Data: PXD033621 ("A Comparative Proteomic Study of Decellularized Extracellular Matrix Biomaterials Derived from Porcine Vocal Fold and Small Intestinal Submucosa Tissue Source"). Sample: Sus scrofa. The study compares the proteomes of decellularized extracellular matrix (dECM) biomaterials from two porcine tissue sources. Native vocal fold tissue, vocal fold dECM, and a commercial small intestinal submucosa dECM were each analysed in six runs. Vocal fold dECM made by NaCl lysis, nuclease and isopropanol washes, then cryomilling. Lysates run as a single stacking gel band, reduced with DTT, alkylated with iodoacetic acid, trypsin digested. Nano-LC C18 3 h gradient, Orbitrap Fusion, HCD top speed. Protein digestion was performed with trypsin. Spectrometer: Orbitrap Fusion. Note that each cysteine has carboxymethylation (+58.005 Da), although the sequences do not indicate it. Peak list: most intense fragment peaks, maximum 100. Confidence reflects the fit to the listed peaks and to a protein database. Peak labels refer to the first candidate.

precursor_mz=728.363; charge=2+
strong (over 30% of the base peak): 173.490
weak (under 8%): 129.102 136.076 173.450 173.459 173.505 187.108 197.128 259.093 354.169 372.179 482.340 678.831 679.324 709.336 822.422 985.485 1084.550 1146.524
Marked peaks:
| m/z | ion |
|---|---|
| 709.336 | y5 |
| 822.422 | y6 |
| 985.485 | y7 |
| 1084.550 | y8 |
| 259.093 | b2 |
| 372.179 | b3 |
| 354.169 | b3-H2O |
| 136.076 | Y immonium |
Proposed peptides:
1. EEIVYLPCIYR (99%)
Intensity explained: 16%
Bond coverage: 5 of 10
Residues the ladder does not order: P7-R11